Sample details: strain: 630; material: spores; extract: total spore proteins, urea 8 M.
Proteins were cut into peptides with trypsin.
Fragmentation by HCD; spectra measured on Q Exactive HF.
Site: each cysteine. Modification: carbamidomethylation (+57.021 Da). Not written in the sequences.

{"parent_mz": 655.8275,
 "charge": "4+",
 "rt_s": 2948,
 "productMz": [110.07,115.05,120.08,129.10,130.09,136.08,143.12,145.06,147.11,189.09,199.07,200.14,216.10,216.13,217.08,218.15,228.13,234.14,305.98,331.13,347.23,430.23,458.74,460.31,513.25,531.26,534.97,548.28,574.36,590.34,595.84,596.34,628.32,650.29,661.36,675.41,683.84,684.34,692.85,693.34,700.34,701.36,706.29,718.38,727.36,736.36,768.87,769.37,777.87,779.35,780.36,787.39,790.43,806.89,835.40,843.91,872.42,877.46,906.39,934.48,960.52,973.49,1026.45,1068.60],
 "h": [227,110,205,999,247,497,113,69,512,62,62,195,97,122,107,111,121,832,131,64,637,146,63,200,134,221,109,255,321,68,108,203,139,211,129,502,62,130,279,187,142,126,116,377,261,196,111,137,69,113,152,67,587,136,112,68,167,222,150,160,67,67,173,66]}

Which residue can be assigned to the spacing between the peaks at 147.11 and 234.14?
The peaks are 87.03 apart, matching serine (S) with residue mass 87.03.

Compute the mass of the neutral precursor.
2619.281 Da, i.e. (m/z − 1.00728) × 4.

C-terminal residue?
Lysine, i.e. K.

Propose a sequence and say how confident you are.
* KAFSNLGIEGHTESTGGGSDTNILSK - 99%

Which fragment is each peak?
129.10  y1-18
234.14  y2
347.23  y3
790.43  y7
147.11  y1
675.41  y6
718.38  b7
574.36  y5
692.85  b13(2+)
727.36  b14-18(2+)
548.28  b5
130.09  y1-17
110.07  imm H
877.46  y8
531.26  b5-17
120.08  imm F
460.31  y4
736.36  b14(2+)
200.14  b2
872.42  b18(2+)
934.48  y9
430.23  y8-18(2+)
628.32  b12(2+)
806.89  b16-17(2+)
684.34  b13-17(2+)
661.36  b6
701.36  b7-17
216.13  y2-18
228.13  internal NL
835.40  b17-17(2+)
115.05  internal GG
217.08  internal ES
216.10  internal TN
777.87  b15-18(2+)
145.06  internal GS
843.91  b17(2+)
960.52  b9
973.49  y10-18
331.13  internal DTN
458.74  y9-18(2+)
199.07  internal ES-18
189.09  internal ST
683.84  b13-18(2+)